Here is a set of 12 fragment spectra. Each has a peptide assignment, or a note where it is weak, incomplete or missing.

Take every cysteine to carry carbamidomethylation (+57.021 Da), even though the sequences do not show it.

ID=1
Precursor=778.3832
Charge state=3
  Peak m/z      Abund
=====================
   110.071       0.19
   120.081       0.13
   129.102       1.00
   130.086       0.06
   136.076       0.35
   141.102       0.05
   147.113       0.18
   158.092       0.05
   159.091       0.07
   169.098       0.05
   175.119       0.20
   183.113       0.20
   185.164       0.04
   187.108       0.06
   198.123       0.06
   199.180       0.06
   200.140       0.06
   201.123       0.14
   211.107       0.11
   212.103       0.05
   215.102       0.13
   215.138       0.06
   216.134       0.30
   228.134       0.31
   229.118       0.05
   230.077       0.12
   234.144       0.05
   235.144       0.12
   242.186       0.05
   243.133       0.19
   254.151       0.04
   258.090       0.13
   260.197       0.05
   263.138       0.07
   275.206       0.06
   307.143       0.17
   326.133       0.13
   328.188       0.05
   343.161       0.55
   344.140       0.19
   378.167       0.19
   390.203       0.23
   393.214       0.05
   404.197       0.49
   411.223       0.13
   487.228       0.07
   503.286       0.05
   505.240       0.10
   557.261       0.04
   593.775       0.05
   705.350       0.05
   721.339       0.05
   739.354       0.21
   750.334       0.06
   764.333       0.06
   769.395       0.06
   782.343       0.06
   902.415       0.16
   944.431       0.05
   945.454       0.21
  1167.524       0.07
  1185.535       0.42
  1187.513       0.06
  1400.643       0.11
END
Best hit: LNDIDVYVSKPADYPHTPCK isolated at M+1, 99%
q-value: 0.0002; Protein's organism: Neurospora crassa
Matched peaks: 110.071 [Imm-H] | 129.102 [y1-18] | 130.086 [y1-17] | 136.076 [Imm-Y] | 141.102 [int(PA-28)] | 147.113 [y1] | 169.098 [int(PA)] | 187.108 [int(VS)] | 198.123 [int(SK-18)] | 200.140 [a2] | 201.123 [int(DI-28)] | 211.107 [b2-17] | 215.102 [int(DV)] | 216.134 [int(SK)] | 228.134 [b2] | 229.118 [int(DI)] | 230.077 [int(ND)] | 235.144 [int(VY-28)] | 258.090 [int(PC)] | 263.138 [int(VY)] | 307.143 [y2] | 326.133 [b3-17] | 328.188 [int(IDV)] | 343.161 [b3] | 378.167 [int(DVY)] | 404.197 [y3] | 487.228 [y4-18] | 505.240 [y4] | 721.339 [y6-18] | 739.354 [y6] | 902.415 [y7] | 1167.524 [y10-18] | 1185.535 [y10]

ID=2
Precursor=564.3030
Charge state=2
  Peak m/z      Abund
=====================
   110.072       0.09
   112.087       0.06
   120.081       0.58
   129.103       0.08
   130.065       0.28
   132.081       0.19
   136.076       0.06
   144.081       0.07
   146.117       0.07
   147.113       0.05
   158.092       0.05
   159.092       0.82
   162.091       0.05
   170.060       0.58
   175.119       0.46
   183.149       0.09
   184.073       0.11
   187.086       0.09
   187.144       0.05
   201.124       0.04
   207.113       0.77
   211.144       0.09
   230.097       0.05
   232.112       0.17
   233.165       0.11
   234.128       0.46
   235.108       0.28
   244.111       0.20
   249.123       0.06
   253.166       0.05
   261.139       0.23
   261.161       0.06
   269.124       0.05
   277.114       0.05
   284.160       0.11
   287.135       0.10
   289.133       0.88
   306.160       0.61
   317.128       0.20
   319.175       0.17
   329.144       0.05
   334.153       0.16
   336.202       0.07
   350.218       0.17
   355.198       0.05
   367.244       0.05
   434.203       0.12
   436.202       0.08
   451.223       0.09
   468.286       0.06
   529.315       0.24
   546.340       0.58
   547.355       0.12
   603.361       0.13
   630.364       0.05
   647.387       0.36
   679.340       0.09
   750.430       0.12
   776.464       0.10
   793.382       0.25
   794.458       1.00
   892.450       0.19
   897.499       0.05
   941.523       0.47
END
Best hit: WFFTPLR[Methyl]F, 85%
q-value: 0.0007; Protein's organism: Neurospora crassa
Matched peaks: 120.081 [Imm-F] | 159.092 [Imm-W] | 306.160 [a2] | 319.175 [y2-17] | 334.153 [b2] | 336.202 [y2] | 529.315 [y4-17] | 546.340 [y4] | 630.364 [y5-17] | 647.387 [y5] | 794.458 [y6] | 941.523 [y7]

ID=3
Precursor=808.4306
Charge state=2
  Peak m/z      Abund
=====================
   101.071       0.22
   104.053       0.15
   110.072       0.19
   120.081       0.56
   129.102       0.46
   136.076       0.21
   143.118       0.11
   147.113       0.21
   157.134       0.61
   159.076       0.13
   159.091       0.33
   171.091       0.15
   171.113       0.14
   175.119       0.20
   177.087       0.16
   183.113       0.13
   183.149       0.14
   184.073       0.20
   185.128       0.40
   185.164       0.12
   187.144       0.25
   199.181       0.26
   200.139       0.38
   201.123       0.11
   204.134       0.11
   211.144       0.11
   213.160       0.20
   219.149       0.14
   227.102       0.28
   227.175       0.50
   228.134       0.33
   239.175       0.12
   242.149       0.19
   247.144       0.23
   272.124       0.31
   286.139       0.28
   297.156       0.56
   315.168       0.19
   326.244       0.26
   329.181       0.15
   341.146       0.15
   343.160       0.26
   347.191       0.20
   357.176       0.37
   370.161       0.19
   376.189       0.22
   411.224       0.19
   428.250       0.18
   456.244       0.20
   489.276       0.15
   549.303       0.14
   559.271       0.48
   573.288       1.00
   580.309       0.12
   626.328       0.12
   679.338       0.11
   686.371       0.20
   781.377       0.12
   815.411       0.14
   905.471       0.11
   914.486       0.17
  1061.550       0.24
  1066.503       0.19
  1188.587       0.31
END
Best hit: ALGDVVFVELPEE[Methyl]GK, 85%
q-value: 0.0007; Protein's organism: Neurospora crassa
Matched peaks: 120.081 [Imm-F] | 129.102 [y1-18] | 147.113 [y1] | 157.134 [a2] | 185.128 [b2] | 204.134 [y2] | 242.149 [b3] | 272.124 [int(GDV)] | 286.139 [int(LGD)] | 329.181 [y3-18] | 347.191 [y3] | 357.176 [b4] | 370.161 [int(PEE[Methyl])] | 376.189 [int(FVE)] | 428.250 [a5] | 456.244 [b5] | 573.288 [y5] | 686.371 [y6] | 815.411 [y7] | 914.486 [y8] | 1061.550 [y9]

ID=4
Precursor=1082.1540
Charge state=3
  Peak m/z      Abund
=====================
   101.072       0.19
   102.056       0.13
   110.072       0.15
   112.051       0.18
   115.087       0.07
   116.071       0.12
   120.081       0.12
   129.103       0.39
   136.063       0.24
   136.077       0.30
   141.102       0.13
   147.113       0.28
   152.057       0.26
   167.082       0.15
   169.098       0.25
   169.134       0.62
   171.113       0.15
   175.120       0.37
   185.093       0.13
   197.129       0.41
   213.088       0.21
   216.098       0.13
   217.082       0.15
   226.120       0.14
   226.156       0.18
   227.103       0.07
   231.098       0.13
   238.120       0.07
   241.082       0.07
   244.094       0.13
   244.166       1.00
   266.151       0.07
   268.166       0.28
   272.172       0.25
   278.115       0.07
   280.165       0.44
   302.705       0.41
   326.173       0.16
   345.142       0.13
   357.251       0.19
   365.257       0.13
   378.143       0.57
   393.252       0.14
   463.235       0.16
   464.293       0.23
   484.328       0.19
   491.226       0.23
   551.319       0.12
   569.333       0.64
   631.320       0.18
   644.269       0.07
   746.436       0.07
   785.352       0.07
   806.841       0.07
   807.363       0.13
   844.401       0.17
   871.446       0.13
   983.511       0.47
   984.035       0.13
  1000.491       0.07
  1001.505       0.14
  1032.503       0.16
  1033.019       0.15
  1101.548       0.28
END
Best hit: S[Phospho]PLIASTPSNETDQPVAS[Phospho]SVTENSTPDLPK isolated at M+2, 40%; S[Phospho]PLIASTPSNETDQPVASS[Phospho]VTENSTPDLPK isolated at M+2, 30%; S[Phospho]PLIAST[Phospho]PSNETDQPVASSVTENSTPDLPK isolated at M+2, 10%
Same sequence; the site is what is uncertain.
Matched peaks for the leading candidate: 101.072 [Imm-Q] | 102.056 [Imm-E] | 129.103 [y1-18] | 147.113 [y1] | 167.082 [b2-98] | 226.156 [y2-18] | 244.166 [y2] | 268.166 [int(PVA)] | 280.165 [b3-98] | 326.173 [int(PDL)] | 345.142 [int(NET)] | 357.251 [y3] | 378.143 [b3] | 393.252 [b4-98] | 463.235 [a4] | 464.293 [b5-98] | 491.226 [b4] | 551.319 [b6-98] | 569.333 [y5] | 871.446 [y8] | 1000.491 [y9] | 1101.548 [y10]

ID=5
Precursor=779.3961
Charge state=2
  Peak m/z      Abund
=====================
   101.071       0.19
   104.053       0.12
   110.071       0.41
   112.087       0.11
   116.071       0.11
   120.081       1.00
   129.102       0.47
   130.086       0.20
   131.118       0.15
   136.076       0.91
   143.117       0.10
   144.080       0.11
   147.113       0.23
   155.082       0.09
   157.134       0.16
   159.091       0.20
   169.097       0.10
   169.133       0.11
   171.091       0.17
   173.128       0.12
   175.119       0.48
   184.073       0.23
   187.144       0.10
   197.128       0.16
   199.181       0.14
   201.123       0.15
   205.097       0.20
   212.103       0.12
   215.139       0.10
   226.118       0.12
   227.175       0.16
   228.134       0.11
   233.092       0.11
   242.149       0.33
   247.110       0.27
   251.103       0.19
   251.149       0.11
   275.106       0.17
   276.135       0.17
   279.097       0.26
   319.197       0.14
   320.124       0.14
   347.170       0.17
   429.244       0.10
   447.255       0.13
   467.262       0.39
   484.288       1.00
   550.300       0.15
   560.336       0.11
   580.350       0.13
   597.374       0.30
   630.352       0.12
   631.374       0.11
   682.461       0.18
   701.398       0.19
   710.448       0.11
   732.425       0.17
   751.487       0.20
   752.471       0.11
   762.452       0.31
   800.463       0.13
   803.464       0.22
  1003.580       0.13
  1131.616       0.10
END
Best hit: YDFGASLATAIQTAK isolated at M+1, 99%
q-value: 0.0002; Protein's organism: Neurospora crassa
Matched peaks: 101.071 [Imm-Q] | 120.081 [Imm-F] | 129.102 [y1-18] | 130.086 [y1-17] | 136.076 [Imm-Y] | 147.113 [y1] | 201.123 [y2-17] | 251.103 [a2] | 276.135 [int(FGA)] | 279.097 [b2] | 319.197 [y3] | 320.124 [int(DFG)] | 429.244 [y4-18] | 447.255 [y4] | 560.336 [y5] | 631.374 [y6] | 732.425 [y7] | 803.464 [y8] | 1003.580 [y10] | 1131.616 [y12]

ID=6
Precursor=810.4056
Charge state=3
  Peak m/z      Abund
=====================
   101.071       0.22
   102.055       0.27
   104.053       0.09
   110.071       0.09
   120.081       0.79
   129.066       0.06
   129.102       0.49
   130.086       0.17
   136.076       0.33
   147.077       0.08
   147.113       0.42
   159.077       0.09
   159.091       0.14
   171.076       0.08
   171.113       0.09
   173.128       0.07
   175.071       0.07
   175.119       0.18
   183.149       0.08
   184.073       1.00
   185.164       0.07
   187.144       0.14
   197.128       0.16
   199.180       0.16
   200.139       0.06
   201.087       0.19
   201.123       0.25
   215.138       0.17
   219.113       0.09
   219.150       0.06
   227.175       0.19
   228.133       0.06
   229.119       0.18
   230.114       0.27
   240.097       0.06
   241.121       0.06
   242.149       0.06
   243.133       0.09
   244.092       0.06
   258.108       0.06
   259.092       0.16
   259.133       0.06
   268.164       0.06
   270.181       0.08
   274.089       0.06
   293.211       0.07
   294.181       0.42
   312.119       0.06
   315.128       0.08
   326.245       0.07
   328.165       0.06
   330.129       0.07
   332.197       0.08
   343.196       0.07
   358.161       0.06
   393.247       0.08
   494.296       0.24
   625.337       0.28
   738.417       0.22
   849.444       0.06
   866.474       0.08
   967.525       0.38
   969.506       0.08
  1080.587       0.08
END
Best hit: SSTGVEEAELENTLTQIMTVFK isolated at M+2, 85%; SSTGVEEAELEN[Deamidated]TLTQIMTVFK isolated at M+1, 5%
The 1 Da shift has two readings: isotope or deamidation.
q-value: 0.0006; Protein's organism: Neurospora crassa
Matched peaks for the leading candidate: 101.071 [Imm-Q] | 102.055 [Imm-E] | 104.053 [Imm-M] | 120.081 [Imm-F] | 129.102 [y1-18] | 130.086 [y1-17] | 147.077 [a2] | 147.113 [y1] | 175.071 [b2] | 197.128 [y3(2+)] | 258.108 [b3-18] | 294.181 [y2] | 312.119 [int(EEA-18)] | 315.128 [b4-18] | 330.129 [int(EEA)] | 343.196 [int(LTQ)] | 358.161 [int(VEE)] | 393.247 [y3] | 494.296 [y4] | 625.337 [y5] | 738.417 [y6] | 849.444 [y7-17] | 866.474 [y7] | 967.525 [y8]

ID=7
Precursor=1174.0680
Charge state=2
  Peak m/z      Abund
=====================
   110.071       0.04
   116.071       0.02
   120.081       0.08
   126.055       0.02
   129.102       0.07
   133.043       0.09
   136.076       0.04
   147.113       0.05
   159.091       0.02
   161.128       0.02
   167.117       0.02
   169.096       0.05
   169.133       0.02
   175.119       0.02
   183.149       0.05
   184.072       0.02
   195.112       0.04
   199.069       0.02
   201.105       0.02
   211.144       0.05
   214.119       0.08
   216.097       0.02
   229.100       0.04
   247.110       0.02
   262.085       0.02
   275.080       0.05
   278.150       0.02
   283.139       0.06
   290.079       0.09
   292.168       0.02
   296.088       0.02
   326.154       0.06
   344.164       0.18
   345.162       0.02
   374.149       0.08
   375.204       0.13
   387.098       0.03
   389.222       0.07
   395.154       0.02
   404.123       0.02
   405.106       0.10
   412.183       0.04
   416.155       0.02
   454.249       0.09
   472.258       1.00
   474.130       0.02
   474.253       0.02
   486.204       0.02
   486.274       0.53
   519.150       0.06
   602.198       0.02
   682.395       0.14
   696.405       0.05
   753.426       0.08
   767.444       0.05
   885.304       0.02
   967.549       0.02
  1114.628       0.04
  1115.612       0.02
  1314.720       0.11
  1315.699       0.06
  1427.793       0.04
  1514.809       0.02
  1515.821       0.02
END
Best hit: VNCEDNTSLGE[Methyl]FTLAPIPPMK, 85%
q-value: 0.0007; Protein's organism: Neurospora crassa
Matched peaks: 120.081 [Imm-F] | 129.102 [y1-18] | 133.043 [Imm-C(cam)] | 147.113 [y1] | 167.117 [int(PP-28)] | 169.096 [int(AP)] | 183.149 [int(PI-28)] | 195.112 [int(PP)] | 201.105 [int(PM-28)] | 211.144 [int(PI)] | 214.119 [b2] | 216.097 [int(NT)] | 229.100 [int(PM)] | 262.085 [int(CE-28)] | 275.080 [int(NC)] | 278.150 [y2] | 290.079 [int(CE)] | 326.154 [int(PPM)] | 374.149 [b3] | 375.204 [y3] | 387.098 [int(CED-18)] | 404.123 [int(NCE)] | 405.106 [int(CED)] | 454.249 [y4-18] | 472.258 [y4] | 519.150 [int(NCED)] | 682.395 [y6] | 753.426 [y7] | 967.549 [y9] | 1114.628 [y10] | 1314.720 [y12] | 1427.793 [y13] | 1514.809 [y14] | 1515.821 [y14+i]

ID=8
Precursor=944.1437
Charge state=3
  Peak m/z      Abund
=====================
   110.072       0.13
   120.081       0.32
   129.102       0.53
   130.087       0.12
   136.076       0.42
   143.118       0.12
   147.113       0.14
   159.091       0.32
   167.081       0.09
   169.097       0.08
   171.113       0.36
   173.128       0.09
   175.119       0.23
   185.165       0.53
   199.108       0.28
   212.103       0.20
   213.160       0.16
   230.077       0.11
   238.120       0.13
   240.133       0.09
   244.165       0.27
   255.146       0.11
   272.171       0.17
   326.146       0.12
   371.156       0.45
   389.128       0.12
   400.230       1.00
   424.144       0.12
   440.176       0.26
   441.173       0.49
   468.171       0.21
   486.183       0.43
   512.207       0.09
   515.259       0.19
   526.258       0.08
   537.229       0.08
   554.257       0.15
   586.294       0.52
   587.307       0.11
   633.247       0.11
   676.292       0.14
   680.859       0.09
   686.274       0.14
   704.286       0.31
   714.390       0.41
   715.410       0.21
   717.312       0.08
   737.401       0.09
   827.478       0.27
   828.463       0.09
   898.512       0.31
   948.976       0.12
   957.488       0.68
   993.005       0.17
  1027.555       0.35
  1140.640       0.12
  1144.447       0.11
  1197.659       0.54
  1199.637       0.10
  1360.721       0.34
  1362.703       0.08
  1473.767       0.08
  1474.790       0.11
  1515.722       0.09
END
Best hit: LVPTGDDFAPNNDLYGLEALKADGAPR isolated at M+1, 99%
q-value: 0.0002; Protein's organism: Neurospora crassa
Matched peaks: 120.081 [Imm-F] | 136.076 [Imm-Y] | 143.118 [int(GL-28)] | 169.097 [int(AP)] | 171.113 [int(GL)] | 175.119 [y1] | 185.165 [a2] | 199.108 [int(PT)] | 212.103 [int(PN)] | 213.160 [b2] | 230.077 [int(ND)] | 255.146 [y2-17] | 272.171 [y2] | 326.146 [int(PNN)] | 371.156 [int(PTGD)] | 389.128 [int(TGDD)] | 400.230 [y4] | 441.173 [int(PNND)] | 486.183 [int(PTGDD)] | 515.259 [y5] | 554.257 [int(PNNDL)] | 586.294 [y6] | 633.247 [int(PTGDDF)] | 680.859 [y13(2+)] | 714.390 [y7] | 737.401 [y14(2+)] | 827.478 [y8] | 898.512 [y9] | 948.976 [y18-17(2+)] | 957.488 [y18(2+)] | 993.005 [y19(2+)] | 1027.555 [y10] | 1140.640 [y11] | 1197.659 [y12] | 1360.721 [y13]

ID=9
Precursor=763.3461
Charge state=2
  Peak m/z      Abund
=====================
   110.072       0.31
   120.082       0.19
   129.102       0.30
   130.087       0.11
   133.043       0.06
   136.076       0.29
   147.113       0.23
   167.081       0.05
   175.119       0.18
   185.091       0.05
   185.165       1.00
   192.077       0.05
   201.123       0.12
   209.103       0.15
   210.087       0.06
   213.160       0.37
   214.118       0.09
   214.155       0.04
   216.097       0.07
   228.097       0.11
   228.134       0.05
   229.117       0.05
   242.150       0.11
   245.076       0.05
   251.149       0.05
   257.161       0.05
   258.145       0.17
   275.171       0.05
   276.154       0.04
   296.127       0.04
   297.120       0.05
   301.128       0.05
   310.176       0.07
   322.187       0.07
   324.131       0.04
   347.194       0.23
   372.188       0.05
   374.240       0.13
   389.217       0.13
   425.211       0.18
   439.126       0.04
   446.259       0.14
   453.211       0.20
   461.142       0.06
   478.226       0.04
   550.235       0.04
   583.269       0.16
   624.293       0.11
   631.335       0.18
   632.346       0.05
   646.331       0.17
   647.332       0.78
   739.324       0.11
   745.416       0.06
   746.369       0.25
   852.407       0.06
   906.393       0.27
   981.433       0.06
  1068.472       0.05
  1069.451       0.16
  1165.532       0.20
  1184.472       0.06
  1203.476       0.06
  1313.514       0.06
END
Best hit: IVEDYCN[Deamidated]GQVAEK, 99%
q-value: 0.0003; Protein's organism: Neurospora crassa
Matched peaks: 129.102 [y1-18] | 130.087 [y1-17] | 133.043 [Imm-C(cam)] | 136.076 [Imm-Y] | 147.113 [y1] | 185.165 [a2] | 201.123 [int(VE-28)] | 213.160 [b2] | 228.134 [int(QV)] | 229.117 [int(VE)] | 245.076 [int(ED)] | 258.145 [y2-18] | 276.154 [y2] | 347.194 [y3] | 439.126 [int(DYC)] | 446.259 [y4] | 461.142 [int(CN[Deamidated]GQ)] | 631.335 [y6] | 746.369 [y7] | 906.393 [y8] | 1069.451 [y9] | 1184.472 [y10] | 1313.514 [y11]

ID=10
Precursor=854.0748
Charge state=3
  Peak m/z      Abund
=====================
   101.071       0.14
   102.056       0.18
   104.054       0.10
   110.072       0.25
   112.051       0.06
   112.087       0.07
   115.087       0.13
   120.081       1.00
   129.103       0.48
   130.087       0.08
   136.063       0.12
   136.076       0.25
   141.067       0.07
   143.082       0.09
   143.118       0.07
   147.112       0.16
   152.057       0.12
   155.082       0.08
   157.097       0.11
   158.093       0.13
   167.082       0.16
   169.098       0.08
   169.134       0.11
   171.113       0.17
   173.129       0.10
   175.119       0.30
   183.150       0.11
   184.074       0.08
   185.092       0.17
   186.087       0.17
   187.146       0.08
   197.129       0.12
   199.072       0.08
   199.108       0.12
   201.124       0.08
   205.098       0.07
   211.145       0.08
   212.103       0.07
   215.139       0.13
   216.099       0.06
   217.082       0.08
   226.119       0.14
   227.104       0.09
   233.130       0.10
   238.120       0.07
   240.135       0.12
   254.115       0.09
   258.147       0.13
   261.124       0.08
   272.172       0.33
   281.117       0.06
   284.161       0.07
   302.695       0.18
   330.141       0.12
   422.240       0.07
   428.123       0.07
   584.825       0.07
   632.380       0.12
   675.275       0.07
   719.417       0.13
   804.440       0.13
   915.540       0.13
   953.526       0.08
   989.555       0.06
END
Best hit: NASSEITLSEPYSPS[Phospho]PVSPLFQK isolated at M+2, 40%; NASSEITLSEPYS[Phospho]PSPVSPLFQK isolated at M+2, 40%
Same sequence; the site is what is uncertain.
Matched peaks for the leading candidate: 101.071 [Imm-Q] | 102.056 [Imm-E] | 120.081 [Imm-F] | 129.103 [y1-18] | 130.087 [y1-17] | 136.076 [Imm-Y] | 147.112 [y1] | 158.093 [a2] | 186.087 [b2] | 258.147 [y2-17] | 284.161 [int(PVS)] | 422.240 [y3] | 584.825 [y11-98(2+)] | 632.380 [y5] | 719.417 [y6] | 915.540 [y8]

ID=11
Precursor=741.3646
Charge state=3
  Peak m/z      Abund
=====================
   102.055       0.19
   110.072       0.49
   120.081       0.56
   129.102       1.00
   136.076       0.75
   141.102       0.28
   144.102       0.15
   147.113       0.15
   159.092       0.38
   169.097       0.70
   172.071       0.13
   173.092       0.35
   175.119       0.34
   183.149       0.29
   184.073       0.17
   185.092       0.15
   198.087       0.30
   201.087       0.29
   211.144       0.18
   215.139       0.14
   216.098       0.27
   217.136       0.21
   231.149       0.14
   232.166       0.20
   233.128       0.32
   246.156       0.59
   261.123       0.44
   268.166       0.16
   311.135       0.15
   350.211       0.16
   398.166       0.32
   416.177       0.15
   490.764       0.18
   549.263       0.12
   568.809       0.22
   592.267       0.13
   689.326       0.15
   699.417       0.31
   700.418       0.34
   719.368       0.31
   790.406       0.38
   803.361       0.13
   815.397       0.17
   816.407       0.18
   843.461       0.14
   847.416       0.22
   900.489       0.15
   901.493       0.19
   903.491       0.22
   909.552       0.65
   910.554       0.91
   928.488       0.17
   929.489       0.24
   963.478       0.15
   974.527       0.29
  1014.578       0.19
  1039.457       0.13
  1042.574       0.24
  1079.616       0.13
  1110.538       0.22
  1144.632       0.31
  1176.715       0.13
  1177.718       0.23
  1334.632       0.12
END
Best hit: unknown

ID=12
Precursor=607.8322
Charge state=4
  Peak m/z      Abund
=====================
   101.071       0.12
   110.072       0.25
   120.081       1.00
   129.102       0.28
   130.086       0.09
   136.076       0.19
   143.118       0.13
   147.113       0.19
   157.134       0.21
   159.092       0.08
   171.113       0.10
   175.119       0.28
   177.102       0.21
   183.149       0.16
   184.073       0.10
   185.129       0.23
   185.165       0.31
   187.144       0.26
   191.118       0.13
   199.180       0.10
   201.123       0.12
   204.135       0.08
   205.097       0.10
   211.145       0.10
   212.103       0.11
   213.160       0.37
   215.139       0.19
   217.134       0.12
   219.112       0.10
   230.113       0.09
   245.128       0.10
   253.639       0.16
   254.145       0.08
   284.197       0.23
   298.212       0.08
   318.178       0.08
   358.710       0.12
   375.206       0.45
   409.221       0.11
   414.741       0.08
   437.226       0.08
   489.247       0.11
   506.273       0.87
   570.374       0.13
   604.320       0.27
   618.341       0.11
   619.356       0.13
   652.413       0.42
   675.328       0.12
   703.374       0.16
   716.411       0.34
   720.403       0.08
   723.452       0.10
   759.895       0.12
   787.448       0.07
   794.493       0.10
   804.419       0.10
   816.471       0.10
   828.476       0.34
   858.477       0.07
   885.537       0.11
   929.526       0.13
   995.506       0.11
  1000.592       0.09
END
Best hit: IAFPGTDRHPPFVTAVTIPFSR isolated at M+2, 90%
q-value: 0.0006; Protein's organism: Neurospora crassa
Matched peaks: 110.072 [Imm-H] | 120.081 [Imm-F] | 157.134 [a2] | 175.119 [y1] | 185.129 [b2] | 245.128 [y2-17] | 253.639 [y4(2+)] | 409.221 [y3] | 489.247 [y4-17] | 506.273 [y4] | 619.356 [y5] | 703.374 [y6-17] | 716.411 [y13(2+)] | 720.403 [y6] | 759.895 [b14-18(2+)] | 804.419 [b15(2+)] | 995.506 [b9]

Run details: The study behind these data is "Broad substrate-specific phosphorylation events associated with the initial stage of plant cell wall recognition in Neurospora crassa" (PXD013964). Sample origin: Neurospora crassa. Protease used: trypsin. Note that the instrument was Q Exactive.